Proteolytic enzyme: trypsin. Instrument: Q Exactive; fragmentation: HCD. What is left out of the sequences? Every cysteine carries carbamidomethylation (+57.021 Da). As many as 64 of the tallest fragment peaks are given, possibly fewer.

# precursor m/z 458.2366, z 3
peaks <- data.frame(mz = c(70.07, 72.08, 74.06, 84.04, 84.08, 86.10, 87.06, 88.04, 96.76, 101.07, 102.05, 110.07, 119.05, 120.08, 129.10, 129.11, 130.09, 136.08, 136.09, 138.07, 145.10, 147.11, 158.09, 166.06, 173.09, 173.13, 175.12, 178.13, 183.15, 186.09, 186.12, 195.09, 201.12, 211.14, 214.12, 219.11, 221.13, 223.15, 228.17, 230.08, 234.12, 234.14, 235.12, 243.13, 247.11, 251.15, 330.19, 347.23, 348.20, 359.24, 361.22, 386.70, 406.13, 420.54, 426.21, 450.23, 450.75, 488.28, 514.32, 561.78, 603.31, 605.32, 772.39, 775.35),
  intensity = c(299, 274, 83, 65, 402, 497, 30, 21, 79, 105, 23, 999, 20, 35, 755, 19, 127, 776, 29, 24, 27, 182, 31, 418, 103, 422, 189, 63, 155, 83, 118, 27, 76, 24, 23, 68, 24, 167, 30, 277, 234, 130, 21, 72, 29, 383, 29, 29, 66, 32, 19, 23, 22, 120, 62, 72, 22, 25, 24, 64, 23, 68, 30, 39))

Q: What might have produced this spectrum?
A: {"IHPIHGDDEAIR": "firm"}

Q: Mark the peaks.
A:
immonium P 70.07
immonium E-H2O 84.04
immonium L/I 86.10
immonium D 88.04
immonium E 102.05
immonium H 110.07
immonium R 129.11
y1-NH3 158.09
y1 175.12
a2 223.15
b2 251.15
b3-H2O 330.19
b3 348.20
y3 359.24
y11^3 420.54
y4 488.28
y10^2 561.78
y5 603.31
y7 775.35